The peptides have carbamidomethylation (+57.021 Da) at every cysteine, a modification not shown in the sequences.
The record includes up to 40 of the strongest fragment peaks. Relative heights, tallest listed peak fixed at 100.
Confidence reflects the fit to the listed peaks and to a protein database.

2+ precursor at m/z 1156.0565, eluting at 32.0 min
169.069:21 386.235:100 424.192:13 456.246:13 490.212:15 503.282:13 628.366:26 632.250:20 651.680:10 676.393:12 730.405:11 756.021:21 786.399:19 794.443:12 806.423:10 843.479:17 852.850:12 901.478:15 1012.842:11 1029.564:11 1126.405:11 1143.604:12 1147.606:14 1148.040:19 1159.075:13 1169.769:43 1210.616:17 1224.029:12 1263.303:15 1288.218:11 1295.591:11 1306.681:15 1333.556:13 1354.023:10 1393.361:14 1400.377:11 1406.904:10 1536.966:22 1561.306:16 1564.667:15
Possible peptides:
1. (pyro)-QTPSDHICVFNWLLNDLQK | high, 90%
Chemical formula: C104H155N27O31S
Monoisotopic mass: 2310.1103 Da
Protein match: A-kinase anchoring protein 4 (AKAP4, F6Y5Z4)
Protein positions: 94-112
Species: Equus caballus
Order not fixed by the main ion series: Q1-F10, L14-N15, D16-K19
Peak annotations:
169.069 21 unknown
386.235 100 unknown
424.192 13 unknown
456.246 13 unknown
490.212 15 unknown
503.282 13 y(4)
628.366 26 unknown
632.250 20 unknown
651.680 10 unknown
676.393 12 unknown
730.405 11 y(6)
756.021 21 unknown
786.399 19 unknown
794.443 12 unknown
806.423 10 unknown
843.479 17 y(7)
852.850 12 unknown
901.478 15 unknown
1012.842 11 unknown
1029.564 11 y(8)
1126.405 11 unknown
1143.604 12 y(9)
1147.606 14 unknown
1148.040 19 unknown
1159.075 13 unknown
1169.769 43 unknown
1210.616 17 unknown
1224.029 12 unknown
1263.303 15 unknown
1288.218 11 unknown
1295.591 11 unknown
1306.681 15 unknown
1333.556 13 unknown
1354.023 10 unknown
1393.361 14 unknown
1400.377 11 unknown
1406.904 10 unknown
1536.966 22 unknown
1561.306 16 unknown
1564.667 15 b(13)-NH3

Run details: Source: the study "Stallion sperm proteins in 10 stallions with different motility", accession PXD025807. The specimen is from Equus caballus. Sample details: material: spermatozoa; method: reversed-phase UHPLC, positive ESI, Q-TOF, auto MS/MS, label-free. Proteins were cut into peptides with trypsin. Fragmentation method: CID.